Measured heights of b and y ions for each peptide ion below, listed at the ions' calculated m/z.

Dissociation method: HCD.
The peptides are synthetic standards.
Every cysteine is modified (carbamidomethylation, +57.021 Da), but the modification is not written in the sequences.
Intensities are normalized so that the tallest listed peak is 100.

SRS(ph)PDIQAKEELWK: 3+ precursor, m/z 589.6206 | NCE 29
147.113 95 y1
244.140 9 b2
312.113 8 b5++
333.192 25 y2
411.139 30 b3
416.732 10 y6++
432.684 9 b7++
446.276 9 y3
452.250 11 y7++
516.280 15 y8++
572.822 81 y9++
575.319 11 y4
596.772 9 b10++
623.219 100 b5
661.293 25 b11++
678.862 55 y11++
704.361 41 y5
717.835 26 b12++
736.303 41 b6
762.361 8 y12++
810.875 19 b13++
832.456 18 y6
864.361 26 b7
903.493 53 y7
935.398 21 b8
1031.552 14 y8

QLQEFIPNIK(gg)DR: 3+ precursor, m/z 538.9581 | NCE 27
175.119 4 y1
242.150 5 b2
290.146 4 y2
323.188 2 y4++
370.208 2 b3
428.735 100 y6++
485.277 6 y7++
499.251 7 b4
532.284 17 y3
558.812 1 y8++
623.333 1 y9++
645.368 11 y4
646.320 21 b5
759.404 21 b6
856.464 63 y6
969.548 2 y7
970.499 1 b8

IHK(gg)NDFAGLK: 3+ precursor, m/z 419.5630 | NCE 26
147.113 22 y1
194.631 2 y4++
247.148 2 b3++
251.150 27 b2
260.197 6 y2
268.166 6 y5++
304.169 2 b4++
317.218 39 y3
325.679 2 y6++
361.683 7 b5++
388.255 100 y4
435.217 5 b6++
470.735 3 b7++
493.288 4 b3
499.246 2 b8++
503.769 12 y8++
535.324 36 y5
607.331 2 b4
650.351 11 y6
722.358 5 b5
764.394 8 y7
869.426 1 b6
940.464 2 b7
997.485 3 b8

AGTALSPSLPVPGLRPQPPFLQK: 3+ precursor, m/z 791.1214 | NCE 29
147.113 2 y1
230.114 7 b3
268.166 1 y4++
275.171 4 y2
301.151 11 b4
388.255 3 y3
414.235 6 b5
501.267 6 b6
689.404 16 y12++
729.429 8 y6
787.464 42 y14++
798.436 1 b9
844.006 7 y15++
887.522 7 y16++
936.049 100 y17++
954.541 2 y8
979.565 56 y18++
1036.107 11 y19++
1071.625 3 y20++
1377.800 14 y12
1573.921 9 y14

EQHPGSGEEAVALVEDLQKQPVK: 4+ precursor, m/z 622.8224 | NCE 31
147.113 12 y1
246.181 2 y2
258.108 2 b2
343.234 25 y3
395.167 12 b3
411.672 4 b8++
420.769 2 y7++
471.293 7 y4
476.194 8 b9++
478.282 6 y8++
511.712 10 b10++
542.803 16 y9++
549.242 2 b5
561.247 3 b11++
592.338 49 y10++
596.765 2 b12++
599.388 9 y5
636.274 2 b6
648.880 45 y11++
653.307 1 b13++
684.398 100 y12++
693.295 5 b7
698.707 2 y20+++
727.446 8 y6
733.932 28 y13++
769.451 18 y14++
822.338 13 b8
833.972 6 y15++
840.530 7 y7
951.380 15 b9
955.557 14 y8
1022.417 25 b10
1084.600 20 y9
1121.486 3 b11
1183.668 9 y10
1192.523 2 b12
1296.752 2 y11
1367.789 2 y12